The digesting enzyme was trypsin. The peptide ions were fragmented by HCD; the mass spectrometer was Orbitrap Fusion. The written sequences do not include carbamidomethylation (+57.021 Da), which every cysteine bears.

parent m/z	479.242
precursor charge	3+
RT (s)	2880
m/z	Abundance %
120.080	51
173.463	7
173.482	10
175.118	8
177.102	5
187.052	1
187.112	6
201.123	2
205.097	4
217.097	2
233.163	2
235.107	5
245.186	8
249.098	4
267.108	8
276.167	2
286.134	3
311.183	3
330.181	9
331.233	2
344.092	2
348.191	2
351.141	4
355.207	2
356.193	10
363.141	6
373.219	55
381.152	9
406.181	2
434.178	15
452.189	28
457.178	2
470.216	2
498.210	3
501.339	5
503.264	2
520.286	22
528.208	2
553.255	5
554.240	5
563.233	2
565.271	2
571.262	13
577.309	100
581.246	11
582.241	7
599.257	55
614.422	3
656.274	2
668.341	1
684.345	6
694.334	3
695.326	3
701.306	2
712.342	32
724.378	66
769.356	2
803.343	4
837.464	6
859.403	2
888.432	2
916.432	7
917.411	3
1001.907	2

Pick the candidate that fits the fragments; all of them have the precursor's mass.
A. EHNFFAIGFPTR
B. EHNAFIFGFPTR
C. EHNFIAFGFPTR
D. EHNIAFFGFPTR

B fits best.

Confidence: 0.99
Matched peaks: 577.309 is y5 | 724.378 is y6 | 373.219 is y3 | 599.257 is b5 | 120.080 is imm. F | 712.342 is b6 | 452.189 is b4 | 520.286 is y4 | 434.178 is b4-18 | 571.262 is a5 | 581.246 is b5-18 | 356.193 is y3-17 | 381.152 is b3 | 267.108 is b2 | 175.118 is y1 | 916.432 is b8 | 837.464 is y7 | 363.141 is b3-18 | 684.345 is a6 | 187.112 is y3^2+ | 177.102 is int. FG-28 | 205.097 is int. FG | 249.098 is b2-18 | 694.334 is b6-18 | 503.264 is y4-17 | 276.167 is y2 | 470.216 is int. HNAF | 355.207 is y3-18 | 859.403 is b7 | 888.432 is a8